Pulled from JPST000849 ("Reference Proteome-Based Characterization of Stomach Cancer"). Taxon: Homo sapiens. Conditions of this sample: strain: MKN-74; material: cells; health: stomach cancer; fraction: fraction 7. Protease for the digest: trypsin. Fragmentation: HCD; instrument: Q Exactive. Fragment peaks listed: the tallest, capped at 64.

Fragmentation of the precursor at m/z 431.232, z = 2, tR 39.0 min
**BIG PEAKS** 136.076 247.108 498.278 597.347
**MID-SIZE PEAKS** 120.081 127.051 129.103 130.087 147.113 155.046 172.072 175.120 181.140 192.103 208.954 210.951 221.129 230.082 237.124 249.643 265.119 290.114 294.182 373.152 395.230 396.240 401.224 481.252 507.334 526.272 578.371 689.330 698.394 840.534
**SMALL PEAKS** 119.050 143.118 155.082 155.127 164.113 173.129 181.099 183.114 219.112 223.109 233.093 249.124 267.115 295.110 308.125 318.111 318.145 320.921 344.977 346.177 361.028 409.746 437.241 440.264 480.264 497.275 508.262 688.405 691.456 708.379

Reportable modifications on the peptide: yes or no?
Yes; a heavy SILAC label on R7.

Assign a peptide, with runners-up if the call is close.
YTVPGYR(+6.02)
Match probability: 99%

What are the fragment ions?
498.278	y4
136.076	imm(Y)
247.108	b2-18
597.347	y5
237.124	a2
698.394	y6
249.643	y4^2+
265.119	b2
481.252	y4-17
181.140	y1
401.224	y3
155.082	internal-PG
346.177	b3-18
318.145	internal-PGY
164.113	y1-17
480.264	y4-18

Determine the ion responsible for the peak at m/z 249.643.
That peak, m/z 249.643, is y4^2+: the last 4 residues (PGYR), charge 2+.

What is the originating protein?
Guanine nucleotide-binding protein-like 3 (GNL3, Q9BVP2), residues 353 to 359.

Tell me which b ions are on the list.
b2.